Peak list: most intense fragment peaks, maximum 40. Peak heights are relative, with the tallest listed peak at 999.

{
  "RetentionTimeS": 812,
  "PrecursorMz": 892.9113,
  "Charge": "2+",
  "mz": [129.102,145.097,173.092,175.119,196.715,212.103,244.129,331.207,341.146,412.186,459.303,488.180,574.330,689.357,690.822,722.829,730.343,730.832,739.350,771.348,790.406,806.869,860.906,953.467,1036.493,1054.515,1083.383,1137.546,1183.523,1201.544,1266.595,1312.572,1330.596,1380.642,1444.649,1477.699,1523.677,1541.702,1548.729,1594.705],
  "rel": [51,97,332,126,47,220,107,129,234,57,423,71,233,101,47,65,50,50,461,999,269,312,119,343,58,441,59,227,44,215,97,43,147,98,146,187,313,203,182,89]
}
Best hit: TAAPNEM[Oxidation]TYTDDKGVR (prob. 0.99)
Formula: C73H117N21O29S
Intensity explained: 94%
Bond coverage: 13 of 15
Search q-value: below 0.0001
Protein match: Uncharacterized protein (SMACR_09191, A0A8S8ZWD1)
Protein's organism: Sordaria macrospora
Peak labels: 145.097 a2 | 173.092 b2 | 175.119 y1 | 212.103 int PN | 244.129 b3 | 331.207 y3 | 341.146 int PNE | 459.303 y4 | 488.180 int PNEM[Oxidation] | 574.330 y5 | 689.357 y6 | 690.822 y12-CH4SO^2 | 722.829 y12^2 | 739.350 y13-CH4SO^2 | 771.348 y13^2 | 790.406 y7 | 806.869 y14^2 | 860.906 precursor-CH4SO^2 | 953.467 y8 | 1054.515 y9 | 1137.546 y10-CH4SO | 1201.544 y10 | 1266.595 y11-CH4SO | 1312.572 y11-H2O | 1330.596 y11 | 1380.642 y12-CH4SO | 1444.649 y12 | 1477.699 y13-CH4SO | 1523.677 y13-H2O | 1541.702 y13 | 1548.729 y14-CH4SO | 1594.705 y14-H2O

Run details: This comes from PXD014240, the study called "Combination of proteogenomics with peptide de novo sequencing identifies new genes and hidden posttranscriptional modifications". Taxonomy: Sordaria macrospora. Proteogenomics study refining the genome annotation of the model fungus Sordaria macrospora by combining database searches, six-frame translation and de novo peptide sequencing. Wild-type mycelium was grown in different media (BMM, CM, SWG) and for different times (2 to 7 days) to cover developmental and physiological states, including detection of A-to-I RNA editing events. Proteolytic enzyme: trypsin.